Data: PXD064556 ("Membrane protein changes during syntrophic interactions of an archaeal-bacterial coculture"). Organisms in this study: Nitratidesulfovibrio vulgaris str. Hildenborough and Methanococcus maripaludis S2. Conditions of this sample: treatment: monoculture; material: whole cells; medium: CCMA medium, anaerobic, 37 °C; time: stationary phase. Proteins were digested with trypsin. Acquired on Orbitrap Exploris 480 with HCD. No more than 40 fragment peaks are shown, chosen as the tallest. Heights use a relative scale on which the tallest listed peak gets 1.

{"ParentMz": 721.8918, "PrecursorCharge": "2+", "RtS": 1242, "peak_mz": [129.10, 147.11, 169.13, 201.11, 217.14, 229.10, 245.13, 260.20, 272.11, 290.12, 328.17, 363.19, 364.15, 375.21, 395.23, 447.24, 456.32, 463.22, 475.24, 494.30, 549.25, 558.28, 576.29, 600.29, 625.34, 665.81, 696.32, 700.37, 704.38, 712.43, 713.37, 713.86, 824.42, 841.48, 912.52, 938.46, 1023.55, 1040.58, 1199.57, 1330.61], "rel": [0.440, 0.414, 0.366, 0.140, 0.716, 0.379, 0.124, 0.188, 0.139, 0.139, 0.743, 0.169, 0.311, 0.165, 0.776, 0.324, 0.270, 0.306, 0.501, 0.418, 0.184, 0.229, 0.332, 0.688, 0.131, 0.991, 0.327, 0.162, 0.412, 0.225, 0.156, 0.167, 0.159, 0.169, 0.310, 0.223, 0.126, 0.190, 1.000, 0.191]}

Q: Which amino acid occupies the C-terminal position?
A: Lysine, symbol K.

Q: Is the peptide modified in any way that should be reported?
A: No modifications to list.

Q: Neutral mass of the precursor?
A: (m/z − 1.00728) × 2 = 1441.769 Da.

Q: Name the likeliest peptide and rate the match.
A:
1) MTGIQAEGAQPIVK (99%)

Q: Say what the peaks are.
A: y1-H2O at 129.10, y1 at 147.11, y9 at 912.52, y4 at 456.32, y10 at 1040.58, y8 at 841.48, precursor-NH3++ at 713.37, b3-H2O at 272.11, b3 at 290.12, y10-NH3 at 1023.55
Another precursor seems to contribute: IMGGFNKFGESEK [z=2] - b2 at 245.13, y3 at 363.19, y5 at 549.25, y6 at 696.32, y7 at 824.42, y8 at 938.46, y11 at 1199.57, y12 at 1330.61